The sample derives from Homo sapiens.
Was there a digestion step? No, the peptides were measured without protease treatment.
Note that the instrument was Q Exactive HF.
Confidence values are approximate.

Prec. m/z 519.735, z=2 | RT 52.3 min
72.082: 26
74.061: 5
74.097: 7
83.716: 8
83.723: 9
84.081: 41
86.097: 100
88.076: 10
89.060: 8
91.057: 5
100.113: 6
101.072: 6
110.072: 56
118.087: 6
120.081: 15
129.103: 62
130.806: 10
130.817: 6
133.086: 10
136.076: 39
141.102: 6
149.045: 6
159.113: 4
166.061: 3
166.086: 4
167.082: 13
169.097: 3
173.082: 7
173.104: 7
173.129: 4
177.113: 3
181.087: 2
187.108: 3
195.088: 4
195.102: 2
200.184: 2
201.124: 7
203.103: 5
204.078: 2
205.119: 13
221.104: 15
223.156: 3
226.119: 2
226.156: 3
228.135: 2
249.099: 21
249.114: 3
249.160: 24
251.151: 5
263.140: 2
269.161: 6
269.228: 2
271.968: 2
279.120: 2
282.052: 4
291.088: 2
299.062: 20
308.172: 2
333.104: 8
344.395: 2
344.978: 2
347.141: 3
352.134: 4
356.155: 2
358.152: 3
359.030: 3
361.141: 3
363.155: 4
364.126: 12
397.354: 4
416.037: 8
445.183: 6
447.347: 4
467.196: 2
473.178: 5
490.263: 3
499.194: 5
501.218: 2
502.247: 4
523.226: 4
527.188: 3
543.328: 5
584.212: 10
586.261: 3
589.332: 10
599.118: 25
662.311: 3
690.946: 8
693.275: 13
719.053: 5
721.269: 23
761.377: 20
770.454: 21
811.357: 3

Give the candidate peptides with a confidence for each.
[Gln->pyro-Glu]-QHDYGHLSV, confident

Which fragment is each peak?
118.09 -> y1, 205.12 -> y2, 228.14 -> y4²⁺, 249.10 -> b2, 364.13 -> b3, 527.19 -> b4, 584.21 -> b5, 721.27 -> b6, 361.14 -> b6²⁺, 187.11 -> y2-H2O, 352.13 -> b6-H2O²⁺, 221.10 -> a2, 499.19 -> a4, 693.28 -> a6, 308.17 -> int(GHL), 358.15 -> int(YGH), 473.18 -> int(HDYG), 72.08 -> imm. V, 86.10 -> imm. L/I, 101.07 -> imm. Q, 110.07 -> imm. H, 136.08 -> imm. Y